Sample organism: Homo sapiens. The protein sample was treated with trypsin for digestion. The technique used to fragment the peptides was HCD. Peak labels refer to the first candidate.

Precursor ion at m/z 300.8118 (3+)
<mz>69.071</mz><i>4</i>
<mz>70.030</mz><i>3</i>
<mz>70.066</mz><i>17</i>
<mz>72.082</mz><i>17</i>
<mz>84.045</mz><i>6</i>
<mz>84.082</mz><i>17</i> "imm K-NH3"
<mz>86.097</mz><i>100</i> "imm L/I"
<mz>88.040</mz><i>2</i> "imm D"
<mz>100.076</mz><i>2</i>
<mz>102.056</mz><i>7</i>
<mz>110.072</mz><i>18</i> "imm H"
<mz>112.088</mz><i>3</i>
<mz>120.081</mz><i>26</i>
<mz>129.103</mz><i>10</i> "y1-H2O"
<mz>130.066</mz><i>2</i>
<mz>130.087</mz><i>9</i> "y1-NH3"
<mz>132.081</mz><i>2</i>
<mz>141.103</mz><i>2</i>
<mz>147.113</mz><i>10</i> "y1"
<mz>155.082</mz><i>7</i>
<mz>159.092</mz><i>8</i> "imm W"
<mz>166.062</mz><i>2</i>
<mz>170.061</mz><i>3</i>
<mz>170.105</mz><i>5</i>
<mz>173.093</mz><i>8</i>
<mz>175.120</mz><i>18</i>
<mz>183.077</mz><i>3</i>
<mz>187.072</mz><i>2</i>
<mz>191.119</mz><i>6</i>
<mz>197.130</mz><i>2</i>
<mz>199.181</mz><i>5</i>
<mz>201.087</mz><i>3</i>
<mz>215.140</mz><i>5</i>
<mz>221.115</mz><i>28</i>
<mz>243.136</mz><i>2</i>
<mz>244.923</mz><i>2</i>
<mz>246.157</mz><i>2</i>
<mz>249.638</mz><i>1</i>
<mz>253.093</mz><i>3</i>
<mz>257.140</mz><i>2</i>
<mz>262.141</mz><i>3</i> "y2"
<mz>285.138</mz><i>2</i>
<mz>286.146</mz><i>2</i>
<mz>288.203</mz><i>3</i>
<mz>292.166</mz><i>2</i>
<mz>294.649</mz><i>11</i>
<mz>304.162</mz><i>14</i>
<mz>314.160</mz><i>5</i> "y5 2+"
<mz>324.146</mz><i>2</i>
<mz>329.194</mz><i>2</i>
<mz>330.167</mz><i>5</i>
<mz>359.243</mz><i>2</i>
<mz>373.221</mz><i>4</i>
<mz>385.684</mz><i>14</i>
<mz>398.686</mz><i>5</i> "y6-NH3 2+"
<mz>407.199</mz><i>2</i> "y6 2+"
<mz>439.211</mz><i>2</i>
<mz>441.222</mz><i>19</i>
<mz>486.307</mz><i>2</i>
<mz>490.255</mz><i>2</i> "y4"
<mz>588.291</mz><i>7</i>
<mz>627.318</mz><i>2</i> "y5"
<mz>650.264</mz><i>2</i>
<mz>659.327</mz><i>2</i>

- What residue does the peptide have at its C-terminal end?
  It is lysine (K).

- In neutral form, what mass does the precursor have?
  In daltons, 899.414, from (m/z − 1.00728) × 3.

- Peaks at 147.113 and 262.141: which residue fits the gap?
  Here the gap is 115.028, a match for aspartate (D) with its residue mass of 115.027.

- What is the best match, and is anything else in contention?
  SWHDIDK, very high

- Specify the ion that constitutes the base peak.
  At m/z 86.097 the ion is imm L/I, which denotes the immonium ion of leucine or isoleucine.

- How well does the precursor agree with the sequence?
  Calculation gives m/z 300.8119, hence an error of -0.2 ppm.